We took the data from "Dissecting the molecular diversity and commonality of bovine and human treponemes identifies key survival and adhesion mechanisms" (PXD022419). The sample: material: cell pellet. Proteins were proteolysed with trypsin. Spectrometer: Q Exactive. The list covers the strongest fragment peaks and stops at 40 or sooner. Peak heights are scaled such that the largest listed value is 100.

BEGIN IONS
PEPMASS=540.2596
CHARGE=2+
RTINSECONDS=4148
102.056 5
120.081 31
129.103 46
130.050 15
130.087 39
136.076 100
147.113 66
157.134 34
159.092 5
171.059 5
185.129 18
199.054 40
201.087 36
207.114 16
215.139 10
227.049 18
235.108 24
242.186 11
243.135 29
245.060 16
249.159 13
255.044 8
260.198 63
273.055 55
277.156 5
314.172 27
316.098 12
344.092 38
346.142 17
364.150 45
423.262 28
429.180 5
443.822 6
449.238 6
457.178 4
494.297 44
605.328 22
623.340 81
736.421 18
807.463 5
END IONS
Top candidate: C(pyrocam)EALEAYLK
Posterior probability: 75%
Runners-up: none close
Precursor neutral mass: 1078.505 Da
Fragment matches:
102.056 → immonium E
129.103 → y1-H2O
130.087 → y1-NH3
136.076 → immonium Y
147.113 → y1
157.134 → AL-CO internal
185.129 → AL internal
201.087 → EA internal
207.114 → AY-CO internal
215.139 → LE-CO internal
235.108 → AY internal
242.186 → y2-H2O
243.135 → LE internal
245.060 → a2
249.159 → YL-CO internal
255.044 → b2-H2O
260.198 → y2
273.055 → b2
277.156 → YL internal
314.172 → EAL internal
316.098 → a3
344.092 → b3
346.142 → EAY-H2O internal
364.150 → EAY internal
423.262 → y3
429.180 → a4
457.178 → b4
494.297 → y4
605.328 → y5-H2O
623.340 → y5
736.421 → y6
807.463 → y7